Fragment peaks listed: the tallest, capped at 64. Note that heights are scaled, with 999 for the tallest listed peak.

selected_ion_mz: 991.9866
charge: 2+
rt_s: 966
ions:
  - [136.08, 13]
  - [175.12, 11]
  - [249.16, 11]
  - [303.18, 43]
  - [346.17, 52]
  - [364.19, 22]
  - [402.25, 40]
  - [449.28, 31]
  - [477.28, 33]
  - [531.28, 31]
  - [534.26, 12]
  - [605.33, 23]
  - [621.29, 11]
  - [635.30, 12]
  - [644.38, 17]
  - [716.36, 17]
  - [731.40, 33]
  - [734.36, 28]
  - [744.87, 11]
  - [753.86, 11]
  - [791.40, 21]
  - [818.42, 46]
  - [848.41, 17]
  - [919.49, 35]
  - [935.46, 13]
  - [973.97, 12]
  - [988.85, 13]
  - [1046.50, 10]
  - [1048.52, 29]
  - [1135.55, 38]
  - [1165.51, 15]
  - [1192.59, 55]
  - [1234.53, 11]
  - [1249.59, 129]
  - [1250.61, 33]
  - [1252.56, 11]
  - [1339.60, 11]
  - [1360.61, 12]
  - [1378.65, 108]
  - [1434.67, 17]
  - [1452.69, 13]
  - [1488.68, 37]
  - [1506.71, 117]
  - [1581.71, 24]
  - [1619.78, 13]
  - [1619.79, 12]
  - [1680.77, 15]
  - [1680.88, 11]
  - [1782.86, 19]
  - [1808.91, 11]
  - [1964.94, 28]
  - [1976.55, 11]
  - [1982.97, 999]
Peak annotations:
| m/z | ion |
|---|---|
| 175.12 | y1 +R |
| 303.18 | y2 +Q |
| 402.25 | y3 +V |
| 531.28 | y4 +E |
| 644.38 | y5 +L |
| 731.40 | y6 +S |
| 818.42 | y7 +S |
| 919.49 | y8 +T |
| 1048.52 | y9 +E |
| 1135.55 | y10 +S |
| 1192.59 | y11 +G |
| 1249.59 | y12 +G |
| 1378.65 | y13 +E |
| 1506.71 | y14 +Q |
| 753.86 | y14^2+ |
| 1619.79 | y15 +I |
| 1782.86 | y16 +Y |
| 364.19 | b3 +VTY |
| 477.28 | b4 +I |
| 605.33 | b5 +Q |
| 734.36 | b6 +E |
| 791.40 | b7 +G |
| 848.41 | b8 +G |
| 935.46 | b9 +S |
| 1252.56 | b12 +ETS |
| 1339.60 | b13 +S |
| 1452.69 | b14 +L |
| 1581.71 | b15 +E |
| 1680.77 | b16 +V |
| 1360.61 | y13-H2O |
| 1488.68 | y14-H2O |
| 346.17 | b3-H2O |
| 716.36 | b6-H2O |
| 1434.67 | b14-H2O |
| 449.28 | a4 |
| 1982.97 | precursor |
| 136.08 | immonium Y |
Ranked matches: {"VTYIQEGGSETSSLEVQR": "99%"}
Chemical formula: C83H135N23O33; Monoisotopic mass: 1981.9593 Da; Explained intensity: 91%; Precursor neutral mass: 1981.959 Da; Stretches of unproven order: V1-T2

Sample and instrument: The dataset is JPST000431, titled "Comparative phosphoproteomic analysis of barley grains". Sample conditions: organism: Hordeum vulgare; material: seed embryo; extract: phosphopeptide enrichment (HAMMOC). Proteins were digested with trypsin. Instrument: TripleTOF 5600.